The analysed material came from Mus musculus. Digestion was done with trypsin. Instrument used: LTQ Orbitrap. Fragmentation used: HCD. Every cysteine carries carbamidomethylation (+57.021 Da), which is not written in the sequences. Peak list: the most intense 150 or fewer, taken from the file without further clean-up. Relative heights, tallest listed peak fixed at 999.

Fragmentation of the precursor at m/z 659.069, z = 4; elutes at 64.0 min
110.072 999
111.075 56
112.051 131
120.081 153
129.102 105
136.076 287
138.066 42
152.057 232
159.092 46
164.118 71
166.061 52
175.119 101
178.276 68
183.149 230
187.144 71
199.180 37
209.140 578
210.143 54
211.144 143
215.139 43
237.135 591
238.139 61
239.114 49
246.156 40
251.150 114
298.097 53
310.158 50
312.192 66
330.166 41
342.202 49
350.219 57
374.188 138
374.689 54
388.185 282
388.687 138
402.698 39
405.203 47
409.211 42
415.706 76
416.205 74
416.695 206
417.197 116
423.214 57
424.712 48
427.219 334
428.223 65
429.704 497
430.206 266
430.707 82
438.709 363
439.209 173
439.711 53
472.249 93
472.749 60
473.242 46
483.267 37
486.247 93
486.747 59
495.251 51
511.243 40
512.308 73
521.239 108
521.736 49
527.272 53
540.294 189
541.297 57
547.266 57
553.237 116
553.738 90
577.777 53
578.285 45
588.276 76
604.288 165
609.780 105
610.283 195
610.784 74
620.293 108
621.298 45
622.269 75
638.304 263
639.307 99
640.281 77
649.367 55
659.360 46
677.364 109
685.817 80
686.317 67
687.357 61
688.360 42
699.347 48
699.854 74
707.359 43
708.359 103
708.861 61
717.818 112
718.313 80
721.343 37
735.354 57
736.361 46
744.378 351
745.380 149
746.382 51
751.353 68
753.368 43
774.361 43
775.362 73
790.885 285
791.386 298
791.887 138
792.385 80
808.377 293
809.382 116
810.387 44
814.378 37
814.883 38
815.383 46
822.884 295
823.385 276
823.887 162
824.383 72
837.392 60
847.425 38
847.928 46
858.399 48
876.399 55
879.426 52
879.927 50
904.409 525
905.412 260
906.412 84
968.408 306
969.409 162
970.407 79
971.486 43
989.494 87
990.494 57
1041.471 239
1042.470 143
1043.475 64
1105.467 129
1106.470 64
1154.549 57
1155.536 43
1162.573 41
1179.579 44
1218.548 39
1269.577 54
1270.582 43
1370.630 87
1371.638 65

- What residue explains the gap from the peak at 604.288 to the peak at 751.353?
  The match is phenylalanine (F): gap 147.065, residue mass 147.068.

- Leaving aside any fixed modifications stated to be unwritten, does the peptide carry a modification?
  Yes, list oxidation on M21.

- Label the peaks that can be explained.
  110.072 immonium H, 237.135 b2, 209.140 a2, 904.409 y9-CH4SO, 429.704 b7-H2O++, 438.709 b7++, 744.378 y8-CH4SO, 427.219 PITD internal, 968.408 y9, 791.386 y15-CH4SO++ isotope, 822.884 y15++, 808.377 y8, 790.885 y15-CH4SO++, 388.185 b6++, 823.385 y15++ isotope, 430.206 b7-H2O++ isotope, 638.304 b5, 905.412 y9-CH4SO isotope, 1041.471 y10-CH4SO, 183.149 LP-CO internal, 439.209 b7++ isotope, 604.288 y6, 823.887 y15++ 2nd isotope, 969.409 y9 isotope, 120.081 immonium F, 745.380 y8-CH4SO isotope, 1042.470 y10-CH4SO isotope, 211.144 LP internal, 388.687 b6++ isotope, 791.887 y15-CH4SO++ 2nd isotope, 1105.467 y10, 553.237 y10++, 809.382 y8 isotope, 251.150 LH internal, 717.818 y13++, 677.364 PITDLH internal, 521.239 y10-CH4SO++, 609.780 y11++, 708.359 b12++, 175.119 y1, 639.307 b5 isotope, 486.247 b8-H2O++, 553.738 y10++ isotope, 1370.630 y13-CH4SO, 989.494 b8, 906.412 y9-CH4SO 2nd isotope, 430.707 b7-H2O++ 2nd isotope, 685.817 y13-CH4SO++, 792.385 y15-CH4SO++ 3rd isotope, 970.407 y9 2nd isotope, 699.854 b12-H2O++ isotope, 775.362 b6, 824.383 y15++ 3rd isotope, 187.144 TL-CO internal, 751.353 y7, 686.317 y13-CH4SO++ isotope, 312.192 TLP internal, 428.223 PITD internal isotope, 1371.638 y13-CH4SO isotope, 1043.475 y10-CH4SO 2nd isotope, 1106.470 y10 isotope, 238.139 b2 isotope, 687.357 y7-CH4SO, 708.861 b12++ isotope, 486.747 b8-H2O++ isotope, 423.214 b3, 990.494 b8 isotope, 1154.549 y11-CH4SO, 547.266 y5, 111.075 immonium H isotope, 1269.577 y12-CH4SO, 210.143 a2 isotope, 439.711 b7++ 2nd isotope, 298.097 HC internal, 577.777 y11-CH4SO++, 879.426 y16++, 746.382 y8-CH4SO 2nd isotope, 495.251 b8++, 879.927 y16++ isotope, 521.736 y10-CH4SO++ isotope, 239.114 HT internal, 858.399 b7-H2O, 699.347 b12-H2O++, 405.203 b3-H2O, 847.928 y16-CH4SO++ isotope, 159.092 immonium W, 815.383 y15-NH3++ 2nd isotope, 810.387 y8 2nd isotope, 971.486 b8-H2O, 774.361 y14++, 1270.582 y12-CH4SO isotope, 215.139 TL internal, 688.360 y7-CH4SO isotope, 330.166 ITD internal, 246.156 y2, 1218.548 y11, 847.425 y16-CH4SO++, 814.883 y15-NH3++ isotope, 814.378 y15-NH3++, 483.267 y5-CH4SO

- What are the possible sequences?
  HVWSQHTLPITDLHCGFGGPM[+15.9949]AR
Conf.: 99%

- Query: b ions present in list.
  b2, b3, b5, b6, b7, b8 and b12.

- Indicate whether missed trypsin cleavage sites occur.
  Count: 0.

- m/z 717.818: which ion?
  The ion observed at m/z 717.818 is y13++. It represents the last 13 residues (TDLHCGFGGPMAR), charge 2+.

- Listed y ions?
  y1, y2, y5, y6, y7, y8, y9, y10, y11, y13, y14, y15 and y16.